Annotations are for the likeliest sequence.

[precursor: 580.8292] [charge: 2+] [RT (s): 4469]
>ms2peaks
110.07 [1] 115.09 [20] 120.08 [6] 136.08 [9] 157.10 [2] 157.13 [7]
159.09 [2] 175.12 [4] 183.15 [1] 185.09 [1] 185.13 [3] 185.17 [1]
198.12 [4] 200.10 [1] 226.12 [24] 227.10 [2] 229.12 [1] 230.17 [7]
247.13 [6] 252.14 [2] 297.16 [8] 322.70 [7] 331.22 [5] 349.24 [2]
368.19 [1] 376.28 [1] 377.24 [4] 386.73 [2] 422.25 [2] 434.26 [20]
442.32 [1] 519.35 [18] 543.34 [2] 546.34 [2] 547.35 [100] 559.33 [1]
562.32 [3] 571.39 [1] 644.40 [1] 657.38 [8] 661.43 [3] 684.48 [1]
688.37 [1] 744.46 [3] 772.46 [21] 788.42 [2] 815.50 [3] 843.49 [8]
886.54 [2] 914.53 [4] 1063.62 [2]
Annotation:
imm(F) 120.08
int AI-CO 157.13
int AI 185.13
int PQ-CO 198.12
int QA 200.10
int PQ 226.12
y2-H2O 229.12
intact tag 230.17
y2 247.13
int PQA 297.16
a1 349.24
int PQAA 368.19
b1 377.24
b2 434.26
a3 519.35
b3 547.35
b4 644.40
a5 744.46
b5 772.46
a6 815.50
b6 843.49
a7 886.54
b7 914.53
Peptide matches:
  [TMT6plex]-FGIPQAAID (99%)
PTMs: a TMT 6/10/11-plex tag on the N-terminus | Molecular formula: C51[13C]4H86N11[15N]O15 | Calculated monoisotopic mass: 1159.6440 Da | Error: -0.1 ppm | Bond coverage: 7 of 8 | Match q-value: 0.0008 | Protein match: Probable isocitrate dehydrogenase [NAD] subunit alpha, mitochondrial (Idh3a, Q9VWH4) | Position in protein: 94-102 | Organism: Drosophila melanogaster | Precursor neutral mass: 1159.644 Da

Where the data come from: Sample species: Drosophila melanogaster. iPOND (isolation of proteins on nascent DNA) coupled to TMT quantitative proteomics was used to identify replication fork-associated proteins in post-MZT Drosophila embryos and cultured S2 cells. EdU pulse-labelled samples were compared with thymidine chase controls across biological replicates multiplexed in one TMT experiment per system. Recorded for this sample: extract: iPOND streptavidin pull-down of EdU-labelled nascent chromatin; multiplexed conditions: EdU pulse and thymidine chase replicates. The protein sample was treated with trypsin for digestion. Fragmentation was done with HCD.